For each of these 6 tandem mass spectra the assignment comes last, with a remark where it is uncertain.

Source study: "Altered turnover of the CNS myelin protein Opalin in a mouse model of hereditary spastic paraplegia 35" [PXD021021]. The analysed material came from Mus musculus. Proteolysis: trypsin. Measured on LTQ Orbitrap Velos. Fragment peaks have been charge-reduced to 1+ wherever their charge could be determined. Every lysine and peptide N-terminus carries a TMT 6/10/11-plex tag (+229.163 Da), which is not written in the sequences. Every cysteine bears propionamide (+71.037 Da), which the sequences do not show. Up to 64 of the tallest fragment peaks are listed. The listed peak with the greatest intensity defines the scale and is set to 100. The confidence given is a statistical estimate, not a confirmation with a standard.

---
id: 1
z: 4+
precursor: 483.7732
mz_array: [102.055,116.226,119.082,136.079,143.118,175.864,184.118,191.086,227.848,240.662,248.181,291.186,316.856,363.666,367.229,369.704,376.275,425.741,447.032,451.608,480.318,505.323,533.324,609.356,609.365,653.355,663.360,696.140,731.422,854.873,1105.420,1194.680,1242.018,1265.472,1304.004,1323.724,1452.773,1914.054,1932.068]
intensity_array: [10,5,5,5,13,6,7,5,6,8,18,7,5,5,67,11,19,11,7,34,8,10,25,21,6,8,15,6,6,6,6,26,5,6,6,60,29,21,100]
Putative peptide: unassigned

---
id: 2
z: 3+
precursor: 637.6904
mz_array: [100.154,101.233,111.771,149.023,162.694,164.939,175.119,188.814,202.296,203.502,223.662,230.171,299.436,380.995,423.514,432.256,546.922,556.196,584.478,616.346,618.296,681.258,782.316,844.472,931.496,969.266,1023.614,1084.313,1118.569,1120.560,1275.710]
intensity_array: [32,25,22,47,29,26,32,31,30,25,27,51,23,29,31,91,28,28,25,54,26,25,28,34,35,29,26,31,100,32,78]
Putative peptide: no peptide assigned

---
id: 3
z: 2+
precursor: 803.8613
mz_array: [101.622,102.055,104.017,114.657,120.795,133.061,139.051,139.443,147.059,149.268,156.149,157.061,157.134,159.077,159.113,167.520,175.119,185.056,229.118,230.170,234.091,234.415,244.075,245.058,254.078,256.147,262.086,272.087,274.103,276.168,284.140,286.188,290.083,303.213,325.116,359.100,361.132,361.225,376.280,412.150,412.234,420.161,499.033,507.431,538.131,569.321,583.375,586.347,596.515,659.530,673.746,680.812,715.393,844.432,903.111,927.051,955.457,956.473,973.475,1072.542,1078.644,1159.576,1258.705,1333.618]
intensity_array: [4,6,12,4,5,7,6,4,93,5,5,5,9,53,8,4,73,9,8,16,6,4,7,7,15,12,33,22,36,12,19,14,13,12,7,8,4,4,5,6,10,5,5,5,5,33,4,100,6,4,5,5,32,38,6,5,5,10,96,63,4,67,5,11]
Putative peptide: none found

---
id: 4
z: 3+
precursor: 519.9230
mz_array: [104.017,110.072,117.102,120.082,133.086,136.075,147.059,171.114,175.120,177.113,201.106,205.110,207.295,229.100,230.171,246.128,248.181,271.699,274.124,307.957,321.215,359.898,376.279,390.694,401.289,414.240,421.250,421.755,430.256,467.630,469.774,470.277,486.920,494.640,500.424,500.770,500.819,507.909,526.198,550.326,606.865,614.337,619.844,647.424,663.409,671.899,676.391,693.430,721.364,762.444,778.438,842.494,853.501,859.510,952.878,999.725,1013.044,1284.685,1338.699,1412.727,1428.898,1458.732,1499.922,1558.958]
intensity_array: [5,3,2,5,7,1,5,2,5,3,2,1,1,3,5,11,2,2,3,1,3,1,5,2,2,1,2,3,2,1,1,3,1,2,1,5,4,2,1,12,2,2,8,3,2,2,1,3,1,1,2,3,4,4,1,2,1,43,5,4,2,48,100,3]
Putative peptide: unassigned

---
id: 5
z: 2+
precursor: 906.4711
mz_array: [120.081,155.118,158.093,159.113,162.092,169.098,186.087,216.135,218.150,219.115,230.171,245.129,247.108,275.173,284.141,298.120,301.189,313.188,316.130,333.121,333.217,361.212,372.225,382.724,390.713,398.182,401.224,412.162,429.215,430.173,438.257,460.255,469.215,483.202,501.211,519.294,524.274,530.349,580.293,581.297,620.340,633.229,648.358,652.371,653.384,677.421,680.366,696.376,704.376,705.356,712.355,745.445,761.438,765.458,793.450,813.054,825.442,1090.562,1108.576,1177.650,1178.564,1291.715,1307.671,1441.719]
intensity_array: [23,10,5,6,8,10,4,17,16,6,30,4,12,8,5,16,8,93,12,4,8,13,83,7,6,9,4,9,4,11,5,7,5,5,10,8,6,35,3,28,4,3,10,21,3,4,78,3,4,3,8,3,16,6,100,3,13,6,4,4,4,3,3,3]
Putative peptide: unknown

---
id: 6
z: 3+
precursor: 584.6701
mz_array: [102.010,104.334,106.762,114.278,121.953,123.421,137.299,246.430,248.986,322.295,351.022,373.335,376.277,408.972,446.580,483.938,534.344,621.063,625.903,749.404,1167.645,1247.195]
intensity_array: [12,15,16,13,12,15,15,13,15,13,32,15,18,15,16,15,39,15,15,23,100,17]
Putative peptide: no peptide assigned